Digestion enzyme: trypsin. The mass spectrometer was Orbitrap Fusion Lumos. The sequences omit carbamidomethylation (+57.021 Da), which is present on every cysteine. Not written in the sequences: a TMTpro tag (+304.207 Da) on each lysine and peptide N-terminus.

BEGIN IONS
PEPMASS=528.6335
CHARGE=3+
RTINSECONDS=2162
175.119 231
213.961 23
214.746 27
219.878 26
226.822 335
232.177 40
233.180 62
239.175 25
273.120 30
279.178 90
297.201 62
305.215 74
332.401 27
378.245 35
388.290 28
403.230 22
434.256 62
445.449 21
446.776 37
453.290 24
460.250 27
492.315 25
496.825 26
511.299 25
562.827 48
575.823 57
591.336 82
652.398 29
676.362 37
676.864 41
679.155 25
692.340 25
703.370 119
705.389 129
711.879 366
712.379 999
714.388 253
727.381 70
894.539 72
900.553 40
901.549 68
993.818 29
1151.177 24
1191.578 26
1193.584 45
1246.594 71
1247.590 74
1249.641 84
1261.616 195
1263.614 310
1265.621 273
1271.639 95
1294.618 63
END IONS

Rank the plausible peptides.
EQ[Deamidated]EKGLDR
Confidence: high

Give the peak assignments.
ion	m/z
y1	175.12
y2-NH3	273.12
intact tag	305.22
y3	403.23
b1	434.26
y5(2+)	446.78
y4	460.25
y6(2+)	511.30
b4(2+)	562.83
y7(2+)	575.82
b5(2+)	591.34
b3	692.34
b7(2+)	705.39